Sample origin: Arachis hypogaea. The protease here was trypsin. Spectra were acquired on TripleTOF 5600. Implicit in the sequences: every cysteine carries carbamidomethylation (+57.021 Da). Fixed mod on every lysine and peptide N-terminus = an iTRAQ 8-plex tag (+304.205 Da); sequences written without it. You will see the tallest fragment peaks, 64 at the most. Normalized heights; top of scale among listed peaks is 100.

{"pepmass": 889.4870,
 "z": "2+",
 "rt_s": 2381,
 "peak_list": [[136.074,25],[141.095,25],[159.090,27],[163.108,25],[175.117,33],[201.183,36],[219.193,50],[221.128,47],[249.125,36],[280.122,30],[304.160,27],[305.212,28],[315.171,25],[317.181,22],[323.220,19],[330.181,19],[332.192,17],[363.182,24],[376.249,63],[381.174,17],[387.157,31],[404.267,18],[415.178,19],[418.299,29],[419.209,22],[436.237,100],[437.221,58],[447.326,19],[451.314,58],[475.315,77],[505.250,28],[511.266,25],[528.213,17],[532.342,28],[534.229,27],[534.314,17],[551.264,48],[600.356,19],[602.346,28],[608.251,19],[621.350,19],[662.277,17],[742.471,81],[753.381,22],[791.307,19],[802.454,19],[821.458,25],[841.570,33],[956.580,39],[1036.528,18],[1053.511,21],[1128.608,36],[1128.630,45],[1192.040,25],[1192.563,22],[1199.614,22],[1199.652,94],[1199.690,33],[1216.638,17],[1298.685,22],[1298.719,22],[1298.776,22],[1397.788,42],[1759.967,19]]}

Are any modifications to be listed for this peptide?
Negative.

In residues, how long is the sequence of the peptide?
15 amino acid residues.

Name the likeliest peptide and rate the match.
AVGPIVDGDAVVTFN [high, 99%]

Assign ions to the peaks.
whole tag at 305.212 | b1 at 376.249 | y3 at 381.174 | a2 at 447.326 | b2 at 475.315 | b3 at 532.342 | b5 at 742.471 | b7 at 956.580 | b9 at 1128.630 | b10 at 1199.652 | b11 at 1298.719 | b12 at 1397.788

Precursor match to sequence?
From the calculated m/z, 889.4855, an error of +1.7 ppm follows.

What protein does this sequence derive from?
2,3-bisphosphoglycerate-independent phosphoglycerate mutase (Ahy_A04g018609, A0A445DE35), residues 271 to 285; the same sequence is also encoded elsewhere (other genes: 1).

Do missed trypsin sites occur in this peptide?
Missed cleavages: none.